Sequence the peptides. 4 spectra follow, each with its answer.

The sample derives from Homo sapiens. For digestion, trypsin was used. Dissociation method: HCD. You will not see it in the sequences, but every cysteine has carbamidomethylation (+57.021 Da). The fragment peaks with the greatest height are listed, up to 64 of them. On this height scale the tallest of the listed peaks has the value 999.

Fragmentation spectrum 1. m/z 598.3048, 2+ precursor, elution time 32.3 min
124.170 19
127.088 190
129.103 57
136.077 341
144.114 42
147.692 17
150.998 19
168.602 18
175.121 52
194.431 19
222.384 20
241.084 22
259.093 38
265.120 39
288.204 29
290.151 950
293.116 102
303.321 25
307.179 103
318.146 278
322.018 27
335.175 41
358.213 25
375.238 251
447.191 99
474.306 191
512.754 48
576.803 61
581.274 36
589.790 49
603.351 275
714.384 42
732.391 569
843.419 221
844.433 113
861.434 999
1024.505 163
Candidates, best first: {"(+43.01)-KYEEEVSLR": 0.99}
Fragment annotation: 136.077 is Y immonium, 144.114 is a1, 175.121 is y1, 241.084 is int EE-H2O, 259.093 is int EE, 265.120 is int YE-CO, 288.204 is y2, 293.116 is int YE, 307.179 is a2, 318.146 is b2-NH3, 335.175 is b2, 358.213 is y3-NH3, 375.238 is y3, 447.191 is b3-NH3, 474.306 is y4, 512.754 is y8++, 589.790 is parent-NH3++, 603.351 is y5, 714.384 is y6-H2O, 732.391 is y6, 843.419 is y7-H2O, 861.434 is y7, 1024.505 is y8

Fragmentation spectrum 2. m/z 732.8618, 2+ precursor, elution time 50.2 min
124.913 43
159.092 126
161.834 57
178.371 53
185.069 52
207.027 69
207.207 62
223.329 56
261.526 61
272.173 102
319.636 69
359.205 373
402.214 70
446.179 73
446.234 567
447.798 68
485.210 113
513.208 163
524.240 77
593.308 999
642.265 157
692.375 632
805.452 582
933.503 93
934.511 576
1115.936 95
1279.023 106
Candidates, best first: {"EASGWQ(+0.98)LVFSSPR": 0.99}
Fragment annotation: 159.092 is W immonium, 272.173 is y2, 359.205 is y3, 446.234 is y4, 513.208 is b5-H2O, 593.308 is y5, 692.375 is y6, 805.452 is y7, 934.511 is y8

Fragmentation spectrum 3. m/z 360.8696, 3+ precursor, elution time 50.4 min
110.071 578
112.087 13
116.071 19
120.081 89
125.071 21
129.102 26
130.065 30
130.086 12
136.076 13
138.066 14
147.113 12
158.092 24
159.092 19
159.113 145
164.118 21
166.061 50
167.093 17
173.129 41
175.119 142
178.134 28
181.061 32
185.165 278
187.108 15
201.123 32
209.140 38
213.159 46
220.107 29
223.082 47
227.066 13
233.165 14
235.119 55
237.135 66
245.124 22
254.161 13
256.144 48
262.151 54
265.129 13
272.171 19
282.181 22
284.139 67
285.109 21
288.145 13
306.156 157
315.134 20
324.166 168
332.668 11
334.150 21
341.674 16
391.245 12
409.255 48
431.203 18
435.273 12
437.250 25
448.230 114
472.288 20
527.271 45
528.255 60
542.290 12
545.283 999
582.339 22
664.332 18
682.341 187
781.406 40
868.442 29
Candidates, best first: {"VLSVHPWSR": 0.99}
Fragment annotation: 110.071 is H immonium, 112.087 is R-NH3 immonium, 158.092 is y1-NH3, 159.092 is W immonium, 159.113 is int SV-CO, 173.129 is int LS-CO, 175.119 is y1, 185.165 is a2, 187.108 is int SV, 201.123 is int LS, 209.140 is int VH-CO, 213.159 is b2, 235.119 is int HP, 237.135 is int VH, 245.124 is y2-NH3, 256.144 is int PW-CO, 262.151 is y2, 282.181 is b3-H2O, 284.139 is int PW, 306.156 is int SVH-H2O, 324.166 is int SVH, 332.668 is y5-H2O++, 341.674 is y5++, 431.203 is y3-NH3, 437.250 is int LSVH, 448.230 is y3, 527.271 is y4-H2O, 528.255 is y4-NH3, 545.283 is y4, 664.332 is y5-H2O, 682.341 is y5, 781.406 is y6, 868.442 is y7

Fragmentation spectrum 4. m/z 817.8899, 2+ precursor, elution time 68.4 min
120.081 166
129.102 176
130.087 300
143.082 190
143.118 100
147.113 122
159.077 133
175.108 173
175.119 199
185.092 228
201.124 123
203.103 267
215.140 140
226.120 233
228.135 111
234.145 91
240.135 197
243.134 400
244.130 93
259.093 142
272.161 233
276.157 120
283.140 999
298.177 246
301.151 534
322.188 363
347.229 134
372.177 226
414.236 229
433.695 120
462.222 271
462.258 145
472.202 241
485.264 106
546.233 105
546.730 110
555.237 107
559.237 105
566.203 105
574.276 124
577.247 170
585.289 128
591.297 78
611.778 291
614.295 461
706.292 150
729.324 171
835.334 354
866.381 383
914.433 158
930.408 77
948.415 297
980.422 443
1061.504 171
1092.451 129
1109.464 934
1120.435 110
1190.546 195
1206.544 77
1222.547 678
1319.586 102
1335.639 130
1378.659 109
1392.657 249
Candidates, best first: {"(+42.01)-VTGLIENHDYEFR": 0.90}
Fragment annotation: 120.081 is F immonium, 159.077 is int TG, 175.119 is y1, 215.140 is a2, 243.134 is b2, 272.161 is a3, 322.188 is y2, 433.695 is y6++, 546.233 is y8-H2O++, 546.730 is y8-NH3++, 555.237 is y8++, 611.778 is y9++, 614.295 is y4, 729.324 is y5, 866.381 is y6, 980.422 is y7, 1092.451 is y8-NH3, 1109.464 is y8, 1222.547 is y9, 1335.639 is y10, 1392.657 is y11
Probably mixed in: TTLEELLEEDGEEK [z=2] - 147.113 is y1, 203.103 is b2, 276.157 is y2, 462.222 is y4, 574.276 is b5, 577.247 is y5, 706.292 is y6, 835.334 is y7, 948.415 is y8, 1061.504 is y9, 1190.546 is y10, 1319.586 is y11